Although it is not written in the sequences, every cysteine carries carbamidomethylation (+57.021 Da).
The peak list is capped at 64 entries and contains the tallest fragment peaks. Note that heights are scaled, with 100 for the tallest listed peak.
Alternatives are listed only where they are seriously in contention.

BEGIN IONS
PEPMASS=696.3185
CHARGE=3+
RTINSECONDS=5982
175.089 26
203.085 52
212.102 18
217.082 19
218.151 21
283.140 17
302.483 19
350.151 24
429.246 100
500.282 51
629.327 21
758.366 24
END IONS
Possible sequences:
1) AMMAFLVDAYSEEEAPNAK: 0.90
Modified residues: none
Monoisotopic mass: 2085.9387 Da
Identified fragments: 218.151 y2 +AK | 429.246 y4 +PN | 500.282 y5 +A | 629.327 y6 +E | 758.366 y7 +E | 203.085 b2 +AM | 175.089 a2 | 212.102 int(PN) | 217.082 int(SE) | 283.140 int(APN) | 350.151 int(MAF)

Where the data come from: The sample under study is from Microbacterium sp. LEw-1055. The proteins were cleaved with trypsin. The experiment used Q Exactive HF as its mass spectrometer.